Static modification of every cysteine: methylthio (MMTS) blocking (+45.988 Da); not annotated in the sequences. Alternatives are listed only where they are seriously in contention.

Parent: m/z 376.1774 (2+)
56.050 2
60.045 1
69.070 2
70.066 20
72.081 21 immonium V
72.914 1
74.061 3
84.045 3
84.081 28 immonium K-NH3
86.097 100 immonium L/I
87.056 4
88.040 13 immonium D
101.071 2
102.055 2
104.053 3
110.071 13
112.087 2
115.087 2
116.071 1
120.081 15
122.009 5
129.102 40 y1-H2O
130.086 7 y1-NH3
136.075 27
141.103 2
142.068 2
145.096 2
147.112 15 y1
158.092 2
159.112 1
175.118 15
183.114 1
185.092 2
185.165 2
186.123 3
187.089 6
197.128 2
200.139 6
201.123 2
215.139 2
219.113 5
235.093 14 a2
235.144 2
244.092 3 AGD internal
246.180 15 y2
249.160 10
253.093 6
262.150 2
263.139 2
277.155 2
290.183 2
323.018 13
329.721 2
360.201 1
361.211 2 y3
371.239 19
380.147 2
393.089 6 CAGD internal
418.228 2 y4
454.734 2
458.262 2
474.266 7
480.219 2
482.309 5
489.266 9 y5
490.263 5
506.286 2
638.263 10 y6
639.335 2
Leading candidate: LCAGDVK
Confidence: very high, 99%
Elemental formula: C30H54N8O10S2
Calculated monoisotopic mass: 750.3404 Da
Precursor mass error: -0.2 ppm
Explained intensity: 53%
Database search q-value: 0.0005
Source protein: Peptidyl-prolyl cis-trans isomerase CYP7 (CPR7, P47103)
Protein positions: 40-46
Order not fixed by the main ion series: none

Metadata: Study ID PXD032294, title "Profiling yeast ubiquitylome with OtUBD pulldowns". Species: Saccharomyces cerevisiae. The sample: material: whole cell lysate, affinity pulldown eluate; medium: YPD; time: mid-exponential phase. Proteins were cut into peptides with trypsin. MS used: Q Exactive.